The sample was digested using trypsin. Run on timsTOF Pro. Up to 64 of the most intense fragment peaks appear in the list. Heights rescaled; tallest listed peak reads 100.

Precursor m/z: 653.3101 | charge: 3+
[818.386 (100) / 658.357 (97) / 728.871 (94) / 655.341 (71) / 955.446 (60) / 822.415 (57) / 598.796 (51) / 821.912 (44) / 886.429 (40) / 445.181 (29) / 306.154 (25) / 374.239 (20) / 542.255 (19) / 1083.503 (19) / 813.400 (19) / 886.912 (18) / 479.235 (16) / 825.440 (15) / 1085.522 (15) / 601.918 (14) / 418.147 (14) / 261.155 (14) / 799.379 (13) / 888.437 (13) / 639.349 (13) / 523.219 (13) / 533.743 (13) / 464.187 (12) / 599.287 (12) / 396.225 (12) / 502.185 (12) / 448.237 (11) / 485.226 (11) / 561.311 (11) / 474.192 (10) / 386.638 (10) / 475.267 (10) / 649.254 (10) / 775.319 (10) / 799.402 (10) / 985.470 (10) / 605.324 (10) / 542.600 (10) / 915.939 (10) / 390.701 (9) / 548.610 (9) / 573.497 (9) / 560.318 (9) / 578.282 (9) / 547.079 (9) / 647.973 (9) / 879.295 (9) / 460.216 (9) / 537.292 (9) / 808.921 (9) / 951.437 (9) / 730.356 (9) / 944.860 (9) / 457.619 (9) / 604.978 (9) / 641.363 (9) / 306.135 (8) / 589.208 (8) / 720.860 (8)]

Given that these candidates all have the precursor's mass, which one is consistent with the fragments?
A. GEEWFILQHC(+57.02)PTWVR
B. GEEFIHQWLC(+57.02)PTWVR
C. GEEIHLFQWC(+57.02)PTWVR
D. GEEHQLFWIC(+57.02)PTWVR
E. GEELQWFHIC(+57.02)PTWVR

Answer: A (GEEWFILQHC(+57.02)PTWVR). Matched b and y ion counts: 13 for A, 5 for B, 5 for C, 5 for D and 5 for E.

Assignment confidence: confident
Fragment matches: y(4) = 561.311 | y(5) = 658.357 | y(6) = 818.386 | y(7) = 955.446 | y(8) = 1083.503 | y(8)++ = 542.255 | y(9)++ = 598.796 | y(10)++ = 655.341 | y(11)++ = 728.871 | y(12)++ = 821.912 | y(13)++ = 886.429 | b(4) = 502.185 | b(5) = 649.254 | y(8)-NH3++ = 533.743 | y(12)-NH3++ = 813.400 | b(8)-H2O = 985.470 | a(4) = 474.192 | int. FI = 261.155 | int. FIL = 374.239 | int. WFIL = 560.318 | y(12)++ isotope = 822.415